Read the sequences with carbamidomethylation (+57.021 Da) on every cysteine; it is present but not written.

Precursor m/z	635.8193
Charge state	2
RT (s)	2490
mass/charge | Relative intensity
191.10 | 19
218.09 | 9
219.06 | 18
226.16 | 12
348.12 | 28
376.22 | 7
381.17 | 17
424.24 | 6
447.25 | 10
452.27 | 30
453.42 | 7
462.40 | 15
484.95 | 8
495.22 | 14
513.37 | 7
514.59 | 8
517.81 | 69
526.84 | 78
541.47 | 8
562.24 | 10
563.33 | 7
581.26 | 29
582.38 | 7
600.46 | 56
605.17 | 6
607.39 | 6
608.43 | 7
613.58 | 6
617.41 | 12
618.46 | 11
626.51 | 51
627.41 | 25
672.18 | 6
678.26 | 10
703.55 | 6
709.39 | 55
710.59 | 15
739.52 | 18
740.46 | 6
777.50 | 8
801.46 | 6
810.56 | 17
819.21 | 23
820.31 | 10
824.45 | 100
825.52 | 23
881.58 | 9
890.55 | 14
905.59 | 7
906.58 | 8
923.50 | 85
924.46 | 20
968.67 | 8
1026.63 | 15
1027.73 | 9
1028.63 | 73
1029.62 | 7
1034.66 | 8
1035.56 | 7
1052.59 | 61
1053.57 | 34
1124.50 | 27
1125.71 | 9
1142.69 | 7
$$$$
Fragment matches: 218.09 is y2+; 381.17 is y3+; 452.27 is y4+; 581.26 is y5+; 709.39 is y6+; 824.45 is y7+; 923.50 is y8+; 462.40 is y8++; 1052.59 is y9+; 526.84 is y9++; 600.46 is y10++; 219.06 is b2+; 348.12 is b3+; 447.25 is b4+; 562.24 is b5+; 890.55 is b8+; 1124.50 is b10+; 905.59 is y8-H2O+; 906.58 is y8-NH3+; 672.18 is b6-H2O+; 801.46 is b7-H2O+; 191.10 is a2+; 626.51 is p-H2O++; 453.42 is y4+ M+1; 582.38 is y5+ M+1; 825.52 is y7+ M+1; 924.46 is y8+ M+1
First choice: AFEVDKEAYAK (99%)
Chemical formula: C58H87N13O19
Calculated monoisotopic mass: 1269.6241 Da
Explained intensity: 61%
Cleavages seen: 10 of 10
Taxon: Bacillus subtilis
Order not fixed by the main ion series: none

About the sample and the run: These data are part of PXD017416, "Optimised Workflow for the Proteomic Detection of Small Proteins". The sample originates from Bacillus subtilis subsp. subtilis str. 168. Conditions of this sample: strain: 168 trp+; material: cells; extract: trypsin digest; method: LTQ Orbitrap Elite, CID. Peptides were produced with trypsin as the protease. Frag. method: CID. Fragment m/z values are accurate only to about 0.5.